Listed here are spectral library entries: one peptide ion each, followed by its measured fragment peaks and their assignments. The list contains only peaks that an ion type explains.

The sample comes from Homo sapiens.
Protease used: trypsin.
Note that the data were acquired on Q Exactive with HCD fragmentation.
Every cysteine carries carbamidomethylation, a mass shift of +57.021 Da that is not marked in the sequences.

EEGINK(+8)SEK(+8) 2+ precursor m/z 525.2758
102.055 52 a1, 137.116 97 y1-H2O, 143.118 70 GI-CO internal
155.127 75 y1, 171.113 9 GI internal, 231.097 80 a2
241.082 64 b2-H2O, 251.160 34 NK(+8) internal, 259.092 17 b2
266.158 24 y2-H2O, 284.169 14 y2, 285.154 5 GIN internal
298.104 14 b3-H2O, 311.179 4 y5^2, 316.113 12 b3
353.191 13 y3-H2O, 371.202 52 y3, 396.233 42 y7^2
411.187 11 b4-H2O, 451.749 22 y8-H2O^2, 460.753 9 y8^2
467.233 13 NK(+8)SE internal, 489.297 10 y4-H2O, 507.308 25 y4
516.270 100 precursor-H2O^2, 603.337 14 y5-H2O, 604.328 20 y5-NH3
621.353 91 y5, 734.434 9 y6, 748.363 11 b7-H2O
774.437 4 y7-NH3, 791.458 81 y7, 895.425 6 b8
920.493 5 y8
Assignment confidence: 99%

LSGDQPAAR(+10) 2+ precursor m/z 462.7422
101.071 15 imm(Q), 173.128 56 a2, 183.113 6 b2-H2O
185.127 29 y1, 201.123 30 b2, 240.135 12 b3-H2O
260.088 10 SGD internal, 327.201 11 y3, 373.171 4 b4
388.147 4 SGDQ internal, 424.255 94 y4, 535.285 23 y5-NH3
552.312 90 y5, 667.339 11 y6, 724.361 69 y7
811.393 100 y8
Assignment confidence: 99%